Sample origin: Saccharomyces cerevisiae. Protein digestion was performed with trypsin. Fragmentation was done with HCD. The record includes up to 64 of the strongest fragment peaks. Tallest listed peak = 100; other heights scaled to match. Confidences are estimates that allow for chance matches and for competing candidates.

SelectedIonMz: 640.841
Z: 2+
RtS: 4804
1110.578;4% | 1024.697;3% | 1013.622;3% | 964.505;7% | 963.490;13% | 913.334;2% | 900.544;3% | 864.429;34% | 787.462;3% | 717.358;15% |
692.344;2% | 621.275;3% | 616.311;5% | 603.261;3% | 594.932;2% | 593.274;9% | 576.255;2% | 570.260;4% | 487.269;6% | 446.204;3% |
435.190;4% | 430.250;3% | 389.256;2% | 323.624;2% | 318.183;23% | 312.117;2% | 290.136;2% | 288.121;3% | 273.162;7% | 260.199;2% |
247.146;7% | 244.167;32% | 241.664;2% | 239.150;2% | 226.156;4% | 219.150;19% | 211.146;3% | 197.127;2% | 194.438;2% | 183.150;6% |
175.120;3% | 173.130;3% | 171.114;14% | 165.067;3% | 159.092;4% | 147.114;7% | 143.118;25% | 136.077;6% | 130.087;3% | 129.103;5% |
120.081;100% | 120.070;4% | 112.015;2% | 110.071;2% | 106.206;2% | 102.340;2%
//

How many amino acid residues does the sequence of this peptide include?
The peptide has 11 residues.

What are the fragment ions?
- y1, 147.114
- y2, 244.167
- y3, 430.250
- y4, 487.269
- y5, 616.311
- y6, 717.358
- y7, 864.429
- y8, 963.490
- y9, 1110.578
- b2, 171.114
- b3, 318.183
- y1-H2O, 129.103
- y1-NH3, 130.087
- y2-H2O, 226.156
- a2, 143.118
- int FV-CO, 219.150
- int FV, 247.146
- int TEG, 288.121
- int FTEG, 435.190
- Imm-F, 120.081
- Imm-W, 159.092

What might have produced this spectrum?
GLFVFTEGWPK (confidence 0.99)